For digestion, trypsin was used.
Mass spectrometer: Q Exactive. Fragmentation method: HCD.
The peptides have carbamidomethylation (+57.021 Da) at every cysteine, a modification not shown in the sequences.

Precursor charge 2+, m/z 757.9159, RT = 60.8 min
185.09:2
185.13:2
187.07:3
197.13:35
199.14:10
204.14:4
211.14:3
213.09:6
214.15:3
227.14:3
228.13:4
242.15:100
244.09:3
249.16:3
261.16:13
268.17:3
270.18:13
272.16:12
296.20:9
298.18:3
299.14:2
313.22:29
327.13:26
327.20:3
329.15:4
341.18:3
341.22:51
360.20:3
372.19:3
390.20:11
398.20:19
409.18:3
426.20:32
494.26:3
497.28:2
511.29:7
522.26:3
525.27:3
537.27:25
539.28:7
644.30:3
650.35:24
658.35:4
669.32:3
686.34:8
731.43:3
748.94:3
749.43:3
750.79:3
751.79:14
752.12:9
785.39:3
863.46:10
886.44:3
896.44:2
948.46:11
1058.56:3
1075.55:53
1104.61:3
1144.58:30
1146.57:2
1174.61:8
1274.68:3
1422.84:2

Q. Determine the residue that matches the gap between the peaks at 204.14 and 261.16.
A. The step is 57.02; glycine (G) has residue mass 57.02 and matches it.

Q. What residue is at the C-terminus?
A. K (lysine).

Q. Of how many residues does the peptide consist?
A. Residue count: 15.

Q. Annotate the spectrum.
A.
y2 +GK 204.14
y3 +G 261.16
y4 +E 390.20
y5 +F 537.27
y6 +L 650.35
y7 +V 749.43
y8 +N 863.46
y10 +PD 1075.55
y11 +V 1174.61
b3 +AAV 242.15
b4 +V 341.22
y4-H2O 372.19
a3 214.15
a4 313.22
internal PD-CO 185.09
internal EG 187.07
internal VP 197.13
internal VV 199.14
internal PD 213.09
internal EGG 244.09
internal AVV 270.18
internal VVP 296.20
internal PDN 327.13
internal NVL 327.20
internal DNV 329.15
internal VPDN 426.20
internal PDNVL 539.28

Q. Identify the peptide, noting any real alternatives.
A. AAVVVPDNVLFEGGK (prob. 99%)